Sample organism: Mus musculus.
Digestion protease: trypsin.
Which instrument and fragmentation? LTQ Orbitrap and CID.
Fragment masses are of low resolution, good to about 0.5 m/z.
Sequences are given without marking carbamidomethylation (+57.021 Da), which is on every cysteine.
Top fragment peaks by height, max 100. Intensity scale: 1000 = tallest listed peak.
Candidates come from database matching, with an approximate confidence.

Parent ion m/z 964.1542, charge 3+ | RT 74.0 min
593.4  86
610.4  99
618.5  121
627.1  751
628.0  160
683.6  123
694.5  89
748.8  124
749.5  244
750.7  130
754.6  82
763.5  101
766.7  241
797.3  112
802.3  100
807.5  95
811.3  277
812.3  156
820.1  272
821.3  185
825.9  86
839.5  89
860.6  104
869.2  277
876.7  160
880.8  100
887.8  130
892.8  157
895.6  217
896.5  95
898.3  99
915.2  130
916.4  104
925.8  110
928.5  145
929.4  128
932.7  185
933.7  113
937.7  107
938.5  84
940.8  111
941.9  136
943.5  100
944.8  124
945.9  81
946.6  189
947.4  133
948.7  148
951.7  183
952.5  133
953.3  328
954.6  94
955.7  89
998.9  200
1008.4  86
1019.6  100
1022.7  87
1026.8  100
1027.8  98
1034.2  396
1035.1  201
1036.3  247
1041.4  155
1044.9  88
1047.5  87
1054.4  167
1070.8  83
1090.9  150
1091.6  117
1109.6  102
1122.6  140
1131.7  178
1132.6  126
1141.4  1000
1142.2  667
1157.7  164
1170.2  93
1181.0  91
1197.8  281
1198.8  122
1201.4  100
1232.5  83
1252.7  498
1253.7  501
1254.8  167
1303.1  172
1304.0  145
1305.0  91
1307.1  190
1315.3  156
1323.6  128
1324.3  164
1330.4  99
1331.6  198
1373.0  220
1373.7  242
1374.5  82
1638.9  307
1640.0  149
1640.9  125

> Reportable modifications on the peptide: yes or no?
No modifications to list.

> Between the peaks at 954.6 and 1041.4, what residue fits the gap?
The gap equals 86.8 and corresponds to serine (S), which has a residue mass of 87.0.

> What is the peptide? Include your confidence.
DNGPLITLADEKEELPNSSTPFLFDK (0.99)

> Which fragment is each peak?
766.7 y6; 954.6 y8; 1041.4 y9; 1252.7 y11; 627.1 y11^2; 876.7 y15^2; 998.9 y17^2; 1034.2 y18^2; 1090.9 y19^2; 1141.4 y20^2; 1197.8 y21^2; 1303.1 y23^2; 1331.6 y24^2; 610.4 b6; 895.6 b9; 763.5 b14^2; 1638.9 b15; 820.1 b15^2; 925.8 b17^2; 1315.3 b24^2; 1373.0 b25^2; 807.5 b8-NH3; 1122.6 b11-NH3; 896.5 b9 13C; 1640.0 b15 13C

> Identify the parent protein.
Neurobeachin (Nbea, Q9EPN1), residues 1115 to 1140.